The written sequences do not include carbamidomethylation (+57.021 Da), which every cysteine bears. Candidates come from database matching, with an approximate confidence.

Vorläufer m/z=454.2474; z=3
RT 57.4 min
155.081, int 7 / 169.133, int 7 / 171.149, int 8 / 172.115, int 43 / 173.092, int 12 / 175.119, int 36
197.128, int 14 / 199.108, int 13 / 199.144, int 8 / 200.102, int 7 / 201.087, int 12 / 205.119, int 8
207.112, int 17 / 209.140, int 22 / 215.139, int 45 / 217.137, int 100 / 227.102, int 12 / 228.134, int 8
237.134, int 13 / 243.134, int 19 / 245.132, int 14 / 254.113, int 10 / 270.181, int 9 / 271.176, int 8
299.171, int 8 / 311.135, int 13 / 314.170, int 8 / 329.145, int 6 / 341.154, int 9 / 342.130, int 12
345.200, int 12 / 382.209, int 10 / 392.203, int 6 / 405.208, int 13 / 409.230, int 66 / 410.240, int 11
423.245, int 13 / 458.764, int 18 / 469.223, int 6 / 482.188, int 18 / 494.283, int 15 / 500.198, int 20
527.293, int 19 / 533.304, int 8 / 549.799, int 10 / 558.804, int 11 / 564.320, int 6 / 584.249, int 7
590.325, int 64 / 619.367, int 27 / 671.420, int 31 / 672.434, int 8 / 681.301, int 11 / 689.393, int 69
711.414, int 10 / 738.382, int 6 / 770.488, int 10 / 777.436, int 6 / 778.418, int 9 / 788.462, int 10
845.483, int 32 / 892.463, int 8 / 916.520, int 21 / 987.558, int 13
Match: MLEAAGVVGKTER
Confidence in the match: almost certain
Precursor mass error: +1.7 ppm; Explained intensity: 48%; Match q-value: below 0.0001; Measured neutral mass: 1359.720 Da; Residues whose order the peaks leave open: M1-L2, T11-E12
Fragment ions: 171.149 = internal VV-CO; 173.092 = internal EA-CO; 175.119 = y1; 199.144 = internal VV; 200.102 = internal AAG; 201.087 = internal EA; 217.137 = a2; 228.134 = internal AGV; 245.132 = b2; 299.171 = internal AAGV; 314.170 = internal LEA; 329.145 = internal EAAG; 345.200 = y6^2+; 405.208 = y3; 423.245 = y8^2+; 458.764 = y9^2+; 494.283 = y10^2+; 533.304 = y4; 549.799 = y11-H2O^2+; 558.804 = y11^2+; 590.325 = y5; 689.393 = y6; 788.462 = y7; 845.483 = y8; 916.520 = y9; 987.558 = y10
Probably mixed in: ELPEDGTPLPHR, charge 3, m/z 454.23; its peaks: 243.134 = b2; 409.230 = y3; 619.367 = y5; 777.436 = y7; 892.463 = y8

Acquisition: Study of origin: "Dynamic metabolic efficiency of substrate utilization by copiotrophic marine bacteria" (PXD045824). Organisms in this study: Alteromonas macleodii and Ruegeria pomeroyi DSS-3. Sample details: strain: DSS-3; material: cells; medium: acetate. Enzymatic digestion was performed using trypsin. MS/MS acquired on Orbitrap Fusion.